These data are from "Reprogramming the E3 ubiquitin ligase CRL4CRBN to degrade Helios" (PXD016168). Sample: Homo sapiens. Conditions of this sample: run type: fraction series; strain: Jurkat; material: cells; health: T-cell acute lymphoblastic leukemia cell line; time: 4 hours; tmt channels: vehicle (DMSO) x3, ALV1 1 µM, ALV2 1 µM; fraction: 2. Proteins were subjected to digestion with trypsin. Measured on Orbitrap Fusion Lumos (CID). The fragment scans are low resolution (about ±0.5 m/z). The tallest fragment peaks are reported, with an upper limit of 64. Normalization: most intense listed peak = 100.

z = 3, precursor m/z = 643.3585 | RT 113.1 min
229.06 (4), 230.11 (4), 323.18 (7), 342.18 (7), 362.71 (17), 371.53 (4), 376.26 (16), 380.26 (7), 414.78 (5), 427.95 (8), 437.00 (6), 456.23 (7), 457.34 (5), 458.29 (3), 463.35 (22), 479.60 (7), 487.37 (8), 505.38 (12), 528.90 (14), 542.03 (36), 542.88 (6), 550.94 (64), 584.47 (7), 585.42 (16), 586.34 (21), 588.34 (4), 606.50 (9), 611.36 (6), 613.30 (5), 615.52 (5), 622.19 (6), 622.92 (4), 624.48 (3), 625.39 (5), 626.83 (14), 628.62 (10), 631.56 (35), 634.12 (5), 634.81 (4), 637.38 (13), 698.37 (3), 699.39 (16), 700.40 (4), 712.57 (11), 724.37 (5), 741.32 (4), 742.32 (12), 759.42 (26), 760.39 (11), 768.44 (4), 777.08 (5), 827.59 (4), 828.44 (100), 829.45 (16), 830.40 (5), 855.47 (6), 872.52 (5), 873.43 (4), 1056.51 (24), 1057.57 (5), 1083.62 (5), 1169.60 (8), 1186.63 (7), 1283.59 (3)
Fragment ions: {"y1 +K[TMT6plex]": 376.26, "y2 +E": 505.38, "y3 +T[Dehydrated]": 588.34, "y4^2 +G": 323.18, "y5 +N": 759.42, "y5^2": 380.26, "y6 +L": 872.52, "y8^2 +PM": 550.94, "y9^2 +E": 615.52, "b3 +[TMT6plex]-EQV": 586.34, "b4 +L": 699.39, "b5 +E": 828.44, "b6^2 +P": 463.35, "b7 +M": 1056.51, "b7^2": 528.90, "b8 +L": 1169.60, "b8^2": 585.42, "b9 +N": 1283.59, "y5-18": 741.32, "y5-17": 742.32, "y6-17": 855.47, "y8-18^2": 542.03, "y9-18^2": 606.50, "b11^2 or y11-18^2": 712.57, "precursor-18^3": 637.38, "b4 iso1": 700.40, "y5 iso1": 760.39, "b5 iso1": 829.45, "y6 iso1": 873.43, "b7 iso1": 1057.57}
Top hit: [TMT6plex]-EQVLEPMLNGT[Dehydrated]EK[TMT6plex] - 0.80
Measured neutral mass: 1927.054 Da